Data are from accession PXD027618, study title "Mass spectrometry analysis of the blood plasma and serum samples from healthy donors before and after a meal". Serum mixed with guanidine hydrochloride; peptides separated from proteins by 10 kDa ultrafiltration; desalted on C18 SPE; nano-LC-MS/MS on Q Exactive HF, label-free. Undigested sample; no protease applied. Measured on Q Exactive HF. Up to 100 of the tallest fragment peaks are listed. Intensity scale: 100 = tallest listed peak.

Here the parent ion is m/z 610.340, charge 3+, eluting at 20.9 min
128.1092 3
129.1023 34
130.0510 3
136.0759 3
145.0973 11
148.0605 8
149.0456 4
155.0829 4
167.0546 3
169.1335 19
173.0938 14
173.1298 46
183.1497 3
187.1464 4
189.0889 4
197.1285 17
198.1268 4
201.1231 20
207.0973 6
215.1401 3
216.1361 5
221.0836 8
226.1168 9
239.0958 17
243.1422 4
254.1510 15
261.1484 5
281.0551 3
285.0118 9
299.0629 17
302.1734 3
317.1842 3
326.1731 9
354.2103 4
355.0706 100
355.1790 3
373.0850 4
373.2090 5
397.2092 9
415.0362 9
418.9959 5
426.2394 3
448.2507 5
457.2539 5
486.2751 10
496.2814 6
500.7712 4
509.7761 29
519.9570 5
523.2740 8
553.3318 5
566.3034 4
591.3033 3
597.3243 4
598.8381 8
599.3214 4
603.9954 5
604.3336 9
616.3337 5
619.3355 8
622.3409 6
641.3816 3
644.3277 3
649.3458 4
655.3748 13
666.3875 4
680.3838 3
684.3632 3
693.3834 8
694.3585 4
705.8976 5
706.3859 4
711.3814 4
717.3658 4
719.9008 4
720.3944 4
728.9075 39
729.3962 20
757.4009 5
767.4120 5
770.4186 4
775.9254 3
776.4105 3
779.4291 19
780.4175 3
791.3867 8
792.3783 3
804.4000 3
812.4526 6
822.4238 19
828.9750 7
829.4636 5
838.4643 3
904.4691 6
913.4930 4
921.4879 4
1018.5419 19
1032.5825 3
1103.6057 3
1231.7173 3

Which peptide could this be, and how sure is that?
ATVTPQKAKLGDTKELE, probability 0.99

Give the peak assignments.
- y1-H2O, 130.0510
- a2, 145.0973
- y1, 148.0605
- b2-H2O, 155.0829
- b2, 173.0938
- b3-H2O, 254.1510
- y2, 261.1484
- int(TVT), 302.1734
- b4, 373.2090
- int(VTPQ), 426.2394
- y14^3+, 519.9570
- b12-NH3^2+, 597.3243
- p-H2O^3+, 604.3336
- y5, 619.3355
- y12^2+, 680.3838
- y13-H2O^2+, 719.9008
- y13-NH3^2+, 720.3944
- y13^2+, 728.9075
- y14-H2O^2+, 770.4186
- b15-H2O^2+, 775.9254
- y14^2+, 779.4291
- b8-NH3, 780.4175
- y7, 791.3867
- y15^2+, 828.9750
- y8, 904.4691
- y9, 1032.5825
- y10, 1103.6057
- y11, 1231.7173